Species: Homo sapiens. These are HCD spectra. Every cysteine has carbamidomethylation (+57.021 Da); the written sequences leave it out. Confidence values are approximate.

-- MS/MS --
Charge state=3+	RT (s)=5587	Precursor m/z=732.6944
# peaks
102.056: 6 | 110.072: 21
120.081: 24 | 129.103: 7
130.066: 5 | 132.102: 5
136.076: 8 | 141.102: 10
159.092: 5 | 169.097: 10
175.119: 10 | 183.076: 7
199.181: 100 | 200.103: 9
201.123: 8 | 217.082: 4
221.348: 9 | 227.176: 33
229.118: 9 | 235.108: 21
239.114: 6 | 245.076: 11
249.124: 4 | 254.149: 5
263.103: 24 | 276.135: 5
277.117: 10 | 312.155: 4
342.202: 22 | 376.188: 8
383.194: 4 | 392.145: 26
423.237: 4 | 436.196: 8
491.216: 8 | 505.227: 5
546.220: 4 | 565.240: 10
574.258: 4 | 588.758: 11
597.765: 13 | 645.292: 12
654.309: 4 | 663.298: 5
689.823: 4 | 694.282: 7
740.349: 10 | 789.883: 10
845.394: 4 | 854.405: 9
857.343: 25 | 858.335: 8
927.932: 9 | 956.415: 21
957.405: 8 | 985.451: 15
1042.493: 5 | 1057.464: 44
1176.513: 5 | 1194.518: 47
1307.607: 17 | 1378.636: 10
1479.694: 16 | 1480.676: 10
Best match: LLDFEVTALHTVYEETCR - 99%
Modifications: only the fixed ones
Monoisotopic mass: 2195.0569 Da
Precursor mass error: +2.0 ppm
Explained intensity: 81%
Backbone bonds with an ion: 15 of 17
Precursor neutral mass: 2195.061 Da
Order not shown by the fragments: T16-C17
Matched peaks: E immonium 102.056, H immonium 110.072, F immonium 120.081, Y immonium 136.076, y1 175.119, a2 199.181, internal VT 201.123, b2 227.176, internal LD 229.118, internal DF-CO 235.108, internal HT 239.114, internal FE-CO 249.124, internal DF 263.103, internal FE 277.117, b3 342.202, internal LDF 376.188, internal DFE 392.145, internal TALH 423.237, y3 436.196, internal DFEV 491.216, internal LDFE 505.227, y4 565.240, y9-H2O²⁺ 588.758, y9²⁺ 597.765, y10²⁺ 654.309, y11²⁺ 689.823, y5 694.282, y12²⁺ 740.349, y13²⁺ 789.883, y14-H2O²⁺ 845.394, y14²⁺ 854.405, y6 857.343, y15²⁺ 927.932, y7 956.415, y16²⁺ 985.451, y8 1057.464, y9-H2O 1176.513, y9 1194.518, y10 1307.607, y11 1378.636, y12 1479.694